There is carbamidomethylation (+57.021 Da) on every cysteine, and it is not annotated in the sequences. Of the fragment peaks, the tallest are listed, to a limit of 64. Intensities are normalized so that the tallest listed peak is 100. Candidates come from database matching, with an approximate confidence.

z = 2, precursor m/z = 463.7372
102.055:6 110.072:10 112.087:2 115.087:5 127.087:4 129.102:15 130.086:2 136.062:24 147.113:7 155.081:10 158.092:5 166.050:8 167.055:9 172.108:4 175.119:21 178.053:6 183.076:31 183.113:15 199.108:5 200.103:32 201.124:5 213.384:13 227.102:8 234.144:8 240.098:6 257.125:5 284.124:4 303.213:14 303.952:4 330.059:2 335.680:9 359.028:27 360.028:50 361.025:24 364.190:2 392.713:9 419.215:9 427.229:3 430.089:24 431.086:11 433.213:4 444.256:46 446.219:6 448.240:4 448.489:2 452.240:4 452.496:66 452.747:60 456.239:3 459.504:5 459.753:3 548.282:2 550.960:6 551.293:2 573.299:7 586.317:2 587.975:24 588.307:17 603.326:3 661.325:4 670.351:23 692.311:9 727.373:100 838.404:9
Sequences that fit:
1) AQGPEPTAR, probability 0.99
PTMs: none | Chemical formula: C38H63N13O14 | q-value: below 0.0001 | Protein match: Codanin-1 (Cdan1, Q8CC12) | Residues: 1004-1012 | Taxon: Mus musculus | Neutral mass: 925.460 Da
Annotation: {"727.373": "y7", "444.256": "y4", "200.103": "b2", "183.076": "b2-NH3", "670.351": "y6", "175.119": "y1", "838.404": "y8-NH3", "335.680": "y6^2", "419.215": "y8-H2O^2", "573.299": "y5", "240.098": "b3-NH3", "102.055": "imm(E)", "257.125": "b3", "158.092": "y1-NH3", "172.108": "a2", "284.124": "internal GPE", "427.229": "y4-NH3", "112.087": "imm(R-NH3)", "364.190": "y7^2"}

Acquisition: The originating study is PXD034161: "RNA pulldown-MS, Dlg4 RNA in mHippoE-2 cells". The sample is from Mus musculus. Recorded for this sample: strain: mHippoE-2; material: hippocampal cell line lysate; extract: RNA pulldown, streptavidin-agarose, biotin elution. Proteins were subjected to digestion with trypsin. Spectra from Q Exactive HF.